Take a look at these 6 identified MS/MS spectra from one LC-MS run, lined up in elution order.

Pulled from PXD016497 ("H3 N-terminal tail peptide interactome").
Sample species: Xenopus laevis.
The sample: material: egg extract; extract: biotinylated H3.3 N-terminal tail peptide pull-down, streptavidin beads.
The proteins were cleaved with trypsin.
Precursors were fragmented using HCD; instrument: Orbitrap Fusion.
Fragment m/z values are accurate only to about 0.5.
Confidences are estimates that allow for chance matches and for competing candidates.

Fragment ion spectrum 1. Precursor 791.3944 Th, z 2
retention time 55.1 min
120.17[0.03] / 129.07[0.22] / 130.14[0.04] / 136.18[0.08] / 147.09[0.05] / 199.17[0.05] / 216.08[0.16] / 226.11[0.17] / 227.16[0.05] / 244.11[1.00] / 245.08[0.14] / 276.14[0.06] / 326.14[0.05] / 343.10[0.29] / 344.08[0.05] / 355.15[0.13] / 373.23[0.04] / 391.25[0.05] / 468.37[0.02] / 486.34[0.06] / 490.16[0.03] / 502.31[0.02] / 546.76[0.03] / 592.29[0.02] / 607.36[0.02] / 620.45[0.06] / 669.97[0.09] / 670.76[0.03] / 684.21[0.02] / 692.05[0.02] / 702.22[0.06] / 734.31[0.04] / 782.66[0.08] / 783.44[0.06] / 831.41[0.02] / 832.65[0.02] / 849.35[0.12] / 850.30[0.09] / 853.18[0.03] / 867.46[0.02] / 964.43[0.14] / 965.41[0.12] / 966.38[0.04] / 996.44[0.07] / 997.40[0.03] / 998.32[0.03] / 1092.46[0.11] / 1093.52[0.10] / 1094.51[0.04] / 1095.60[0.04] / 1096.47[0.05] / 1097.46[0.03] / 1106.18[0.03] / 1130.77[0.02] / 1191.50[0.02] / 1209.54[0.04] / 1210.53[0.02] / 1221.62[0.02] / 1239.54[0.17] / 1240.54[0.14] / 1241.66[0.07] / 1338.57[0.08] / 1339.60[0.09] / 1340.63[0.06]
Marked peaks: 147.09 -> y1 +K, 244.11 -> y2 +P, 373.23 -> y3 +E, 486.34 -> y4 +L, 702.22 -> y6 +SE, 849.35 -> y7 +F, 964.43 -> y8 +D, 1092.46 -> y9 +K, 546.76 -> y9 2+, 1239.54 -> y10 +F, 620.45 -> y10 2+, 734.31 -> y12 2+ +EV, 343.10 -> b3 +NEV, 490.16 -> b4 +F, 1096.47 -> b9, 1209.54 -> b10 +L, 129.07 -> y1-H2O, 355.15 -> y3-H2O, 684.21 -> y6-H2O, 831.41 -> y7-H2O, 1221.62 -> y10-H2O, 326.14 -> b3-NH3, 1191.50 -> b10-H2O, 216.08 -> a2, 226.11 -> y2-H2O or b2-H2O, 669.97 -> y11 2+ or b11 2+, 1338.57 -> b11 or y11, 782.66 -> parent-H2O 2+, 1093.52 -> y9 isotope, 1097.46 -> b9 isotope, 1210.53 -> b10 isotope, 1240.54 -> y10 isotope
Sequences that fit:
  NEVFKDFSELEPK [99%]
Modified residues: none
Precursor error: +1.3 ppm

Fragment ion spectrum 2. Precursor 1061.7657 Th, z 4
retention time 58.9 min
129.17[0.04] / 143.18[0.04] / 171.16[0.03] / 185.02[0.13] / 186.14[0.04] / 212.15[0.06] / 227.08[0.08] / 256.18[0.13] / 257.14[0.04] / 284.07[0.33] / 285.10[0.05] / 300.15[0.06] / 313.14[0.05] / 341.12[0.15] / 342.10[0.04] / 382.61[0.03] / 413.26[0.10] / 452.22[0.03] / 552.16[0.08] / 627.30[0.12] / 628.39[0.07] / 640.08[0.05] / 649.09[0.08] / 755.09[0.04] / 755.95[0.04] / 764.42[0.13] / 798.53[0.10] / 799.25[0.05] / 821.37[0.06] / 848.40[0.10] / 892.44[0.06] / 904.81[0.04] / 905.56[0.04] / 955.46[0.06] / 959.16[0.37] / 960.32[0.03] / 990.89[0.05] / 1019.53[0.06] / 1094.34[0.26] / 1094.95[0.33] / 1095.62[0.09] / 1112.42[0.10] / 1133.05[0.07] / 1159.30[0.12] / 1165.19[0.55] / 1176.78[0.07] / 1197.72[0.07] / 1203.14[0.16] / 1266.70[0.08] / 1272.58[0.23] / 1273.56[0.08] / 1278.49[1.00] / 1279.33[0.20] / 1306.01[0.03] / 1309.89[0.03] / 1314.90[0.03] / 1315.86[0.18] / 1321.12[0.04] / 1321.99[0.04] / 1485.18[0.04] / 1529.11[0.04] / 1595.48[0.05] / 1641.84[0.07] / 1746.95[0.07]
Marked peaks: 627.30 -> y5, 764.42 -> y6 +H, 382.61 -> y6 2+, 892.44 -> y7 +K, 755.09 -> y12 2+, 798.53 -> y13 2+ +S, 848.40 -> y14 2+ +V, 1112.42 -> y19 2+, 1176.78 -> y20 2+ +E, 1485.18 -> y25 2+, 1094.34 -> y28 3+ +PQS, 185.02 -> b2 +[Acetyl]-AA, 284.07 -> b3 +V, 413.26 -> b4 +E, 1266.70 -> b23-H2O 2+, 256.18 -> a3, 628.39 -> y5 isotope
Sequences that fit:
  [Acetyl]-AAVEPENPNPQSTEEEKETGQEIVSPDQYIKHPLQNR [90%]
Modified residues: acetylation on the N-terminus
Precursor error: +0.7 ppm
From protein: Eukaryotic translation initiation factor 4E (eif4e.L, Q5HZ86)

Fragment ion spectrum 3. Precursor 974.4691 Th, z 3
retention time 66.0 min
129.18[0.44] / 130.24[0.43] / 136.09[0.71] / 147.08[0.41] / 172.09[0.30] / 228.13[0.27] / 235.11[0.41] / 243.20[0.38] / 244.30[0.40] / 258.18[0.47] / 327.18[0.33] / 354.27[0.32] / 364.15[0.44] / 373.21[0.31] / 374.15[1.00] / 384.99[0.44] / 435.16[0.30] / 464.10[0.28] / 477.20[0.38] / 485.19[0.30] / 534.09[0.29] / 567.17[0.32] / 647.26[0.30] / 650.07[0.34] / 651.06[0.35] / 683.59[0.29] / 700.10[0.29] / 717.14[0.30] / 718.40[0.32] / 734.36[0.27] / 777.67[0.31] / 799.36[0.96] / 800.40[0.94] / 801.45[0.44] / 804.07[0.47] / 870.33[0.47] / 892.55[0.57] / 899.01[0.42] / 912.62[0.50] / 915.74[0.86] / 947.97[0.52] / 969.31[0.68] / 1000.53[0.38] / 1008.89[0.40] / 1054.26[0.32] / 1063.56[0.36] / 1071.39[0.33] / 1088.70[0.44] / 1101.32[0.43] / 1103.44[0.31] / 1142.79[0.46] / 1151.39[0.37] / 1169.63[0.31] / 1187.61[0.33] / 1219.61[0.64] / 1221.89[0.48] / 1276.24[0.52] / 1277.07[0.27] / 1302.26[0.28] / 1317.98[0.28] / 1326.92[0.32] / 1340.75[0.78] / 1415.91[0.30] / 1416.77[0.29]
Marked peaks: 147.08 -> y1 +K, 374.15 -> y3 +VQ, 799.36 -> y7, 870.33 -> y8 +A, 1071.39 -> y10 +NS, 1187.61 -> y23 2+, 235.11 -> b2 +YA, 364.15 -> b3 +E, 435.16 -> b4 +A, 647.26 -> b6 +LV, 734.36 -> b7 +S, 1151.39 -> b11, 718.40 -> b14 2+ +ING, 136.09 -> imm(Y)
Sequences that fit:
  YAEALVSCDQAINGATQDNSAPQTVVQK [90%]
Modified residues: none
Precursor error: -0.6 ppm

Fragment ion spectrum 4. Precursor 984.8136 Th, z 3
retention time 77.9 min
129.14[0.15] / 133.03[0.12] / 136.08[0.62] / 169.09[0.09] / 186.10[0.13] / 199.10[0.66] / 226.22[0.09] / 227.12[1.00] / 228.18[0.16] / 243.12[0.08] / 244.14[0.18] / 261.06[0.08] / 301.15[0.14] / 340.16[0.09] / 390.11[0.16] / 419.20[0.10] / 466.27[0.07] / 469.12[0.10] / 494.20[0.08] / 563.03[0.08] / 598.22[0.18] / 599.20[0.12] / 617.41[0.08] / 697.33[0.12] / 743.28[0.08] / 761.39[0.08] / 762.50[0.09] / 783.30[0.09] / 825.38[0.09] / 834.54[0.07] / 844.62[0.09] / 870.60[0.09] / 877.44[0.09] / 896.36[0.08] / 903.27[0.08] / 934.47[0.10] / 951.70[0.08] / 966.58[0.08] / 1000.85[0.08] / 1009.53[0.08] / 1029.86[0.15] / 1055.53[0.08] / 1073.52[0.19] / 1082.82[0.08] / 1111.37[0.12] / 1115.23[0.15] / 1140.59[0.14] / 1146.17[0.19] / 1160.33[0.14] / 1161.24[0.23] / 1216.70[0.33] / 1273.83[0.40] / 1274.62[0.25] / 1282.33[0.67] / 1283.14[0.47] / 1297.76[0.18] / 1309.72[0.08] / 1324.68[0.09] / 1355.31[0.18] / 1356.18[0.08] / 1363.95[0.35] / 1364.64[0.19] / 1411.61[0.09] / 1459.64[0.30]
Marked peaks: 133.03 -> y1 +N, 261.06 -> y2 +Q, 419.20 -> y4 +TG, 563.03 -> y6 +GS, 1324.68 -> y14, 834.54 -> y17 2+ +LDD, 1282.33 -> y25 2+, 1363.95 -> y26 2+ +Y, 227.12 -> b2 +IL, 390.11 -> b3 +Y, 494.20 -> b8 2+, 1000.85 -> b17 2+, 1029.86 -> b18 2+ +G, 243.12 -> y2-H2O, 301.15 -> y3-NH3, 877.44 -> y10-H2O, 825.38 -> y17-H2O 2+, 199.10 -> a2, 244.14 -> y2-NH3 or b4 2+, 136.08 -> imm(Y)
Sequences that fit:
  ILYPELEEVKALDDTDRGAGGFGSTGQN [90%]
Modified residues: none
Precursor error: +1.4 ppm

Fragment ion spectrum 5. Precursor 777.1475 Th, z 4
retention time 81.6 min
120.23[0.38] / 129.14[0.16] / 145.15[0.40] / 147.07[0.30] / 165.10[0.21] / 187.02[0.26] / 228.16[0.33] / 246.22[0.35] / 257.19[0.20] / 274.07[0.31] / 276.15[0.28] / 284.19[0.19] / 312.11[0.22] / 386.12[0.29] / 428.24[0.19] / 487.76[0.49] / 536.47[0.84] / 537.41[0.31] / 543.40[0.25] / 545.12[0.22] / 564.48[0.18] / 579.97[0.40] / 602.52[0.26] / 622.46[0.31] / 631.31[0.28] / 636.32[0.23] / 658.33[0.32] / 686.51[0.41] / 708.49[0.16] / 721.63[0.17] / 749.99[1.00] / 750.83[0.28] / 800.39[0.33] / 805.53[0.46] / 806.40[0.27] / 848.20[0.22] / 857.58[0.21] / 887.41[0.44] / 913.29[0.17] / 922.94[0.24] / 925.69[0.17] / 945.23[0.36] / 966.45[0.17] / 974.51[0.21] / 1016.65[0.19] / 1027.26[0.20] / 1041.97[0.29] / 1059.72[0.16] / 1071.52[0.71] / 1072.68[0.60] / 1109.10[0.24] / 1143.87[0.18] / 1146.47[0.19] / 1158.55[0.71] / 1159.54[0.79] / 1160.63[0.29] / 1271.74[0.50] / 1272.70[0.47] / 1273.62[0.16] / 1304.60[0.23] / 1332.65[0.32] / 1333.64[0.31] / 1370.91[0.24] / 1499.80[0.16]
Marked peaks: 147.07 -> y1 +K, 246.22 -> y2 +V, 487.76 -> y8 2+, 1071.52 -> y9 +P, 536.47 -> y9 2+, 1158.55 -> y10 +S, 579.97 -> y10 2+, 1271.74 -> y11 +I, 636.32 -> y11 2+, 1370.91 -> y12 +V, 721.63 -> y13 2+ +A, 749.99 -> y14 2+ +G, 887.41 -> y16 2+ +FQ, 922.94 -> y17 2+ +A, 966.45 -> y18 2+ +S, 1159.54 -> y22 2+, 945.23 -> y27 3+, 145.15 -> b2 +SG, 274.07 -> b3 +E, 1016.65 -> b10, 631.31 -> b13 2+ +SAS, 1332.65 -> b14 +A, 129.14 -> y1-H2O, 228.16 -> y2-H2O, 1304.60 -> a14, 543.40 -> y15 3+ or b11-H2O 2+, 974.51 -> y8 or b20 2+, 120.23 -> imm(F), 1072.68 -> y9 isotope, 1272.70 -> y11 isotope, 1333.64 -> b14 isotope
Sequences that fit:
  SGEGMGIRLDSASAFQGAVISPHYDSLLVK [99%]
Modified residues: none
Precursor error: +0.3 ppm

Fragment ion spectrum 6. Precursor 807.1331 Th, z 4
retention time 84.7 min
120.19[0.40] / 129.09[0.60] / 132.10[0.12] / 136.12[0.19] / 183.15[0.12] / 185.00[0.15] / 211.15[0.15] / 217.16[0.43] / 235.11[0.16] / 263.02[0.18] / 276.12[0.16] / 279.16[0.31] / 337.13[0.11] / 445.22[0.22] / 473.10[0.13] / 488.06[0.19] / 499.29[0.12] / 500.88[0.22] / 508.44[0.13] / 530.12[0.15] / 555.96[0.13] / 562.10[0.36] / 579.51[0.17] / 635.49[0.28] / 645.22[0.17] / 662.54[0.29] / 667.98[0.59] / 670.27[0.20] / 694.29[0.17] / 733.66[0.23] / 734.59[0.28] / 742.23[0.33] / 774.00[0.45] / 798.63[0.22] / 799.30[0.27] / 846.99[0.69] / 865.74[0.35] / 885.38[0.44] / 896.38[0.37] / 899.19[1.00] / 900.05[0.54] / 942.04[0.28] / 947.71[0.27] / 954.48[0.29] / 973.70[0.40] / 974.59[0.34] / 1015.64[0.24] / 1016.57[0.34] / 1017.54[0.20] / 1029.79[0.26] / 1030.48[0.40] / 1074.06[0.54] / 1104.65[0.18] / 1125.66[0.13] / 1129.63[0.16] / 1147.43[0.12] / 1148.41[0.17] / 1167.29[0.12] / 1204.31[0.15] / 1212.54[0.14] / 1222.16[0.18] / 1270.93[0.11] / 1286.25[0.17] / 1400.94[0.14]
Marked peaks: 132.10 -> y1 +L, 279.16 -> y2 +F, 263.02 -> b2 +FD, 973.70 -> b18 2+, 1030.48 -> b19 2+ +L, 1204.31 -> b23 2+, 1400.94 -> b26 2+ +YDD, 235.11 -> a2, 799.30 -> y21 3+ or b15 2+, 120.19 -> imm(F), 136.12 -> imm(Y)
Sequences that fit:
  FDPFGPIGSGRPRPDPDHLPPPGYDDM[Oxidation]FL [90%]
Modified residues: oxidation on M27
Precursor error: +0.2 ppm